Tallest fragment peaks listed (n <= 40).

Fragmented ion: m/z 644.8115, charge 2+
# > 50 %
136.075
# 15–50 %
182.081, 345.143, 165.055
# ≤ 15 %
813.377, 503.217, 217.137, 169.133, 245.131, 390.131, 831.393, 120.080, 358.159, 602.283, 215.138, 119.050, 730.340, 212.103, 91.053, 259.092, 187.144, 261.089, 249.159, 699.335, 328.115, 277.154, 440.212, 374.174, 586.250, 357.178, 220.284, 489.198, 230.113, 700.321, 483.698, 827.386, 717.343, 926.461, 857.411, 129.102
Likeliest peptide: LMEEVQTLYY 99%
Modifications: none; Molecular formula: C59H89N11O19S; Precursor mass error: +2.1 ppm; Intensity explained: 82%; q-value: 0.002; Source protein: Influenza virus NS1A-binding protein (IVNS1ABP, Q9Y6Y0); Location: 216-225; Organism: Homo sapiens; Precursor neutral mass: 1287.608 Da; Order not shown by the fragments: L1-M2
Ions assigned:
Imm-Y	136.075
y1	182.081
internal-TL-CO	187.144
internal-QT-H2O	212.103
internal-TL	215.138
a2	217.137
internal-QT	230.113
b2	245.131
internal-LY-CO	249.159
internal-EE	259.092
internal-ME	261.089
internal-LY	277.154
y2	345.143
internal-EVQ	357.178
internal-EEV	358.159
b3	374.174
internal-MEE	390.131
internal-MEEV	489.198
b4	503.217
b5	602.283
b6	730.340
b7-H2O	813.377
b7	831.393
b8-H2O	926.461

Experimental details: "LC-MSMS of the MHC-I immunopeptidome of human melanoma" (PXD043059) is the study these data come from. This one is from Homo sapiens. Tissue or cell lysis in CHAPS buffer, MHC I immunoprecipitation with W6/32 antibody beads, acid elution, C18 stage-tip peptide isolation; nanoLC-MS/MS on Orbitrap (Q Exactive HF / HF-X), positive mode, data-dependent acquisition. Experimental condition: extract: MHC class I immunoprecipitated peptides. The spectra come from peptides that were not subjected to protease digestion.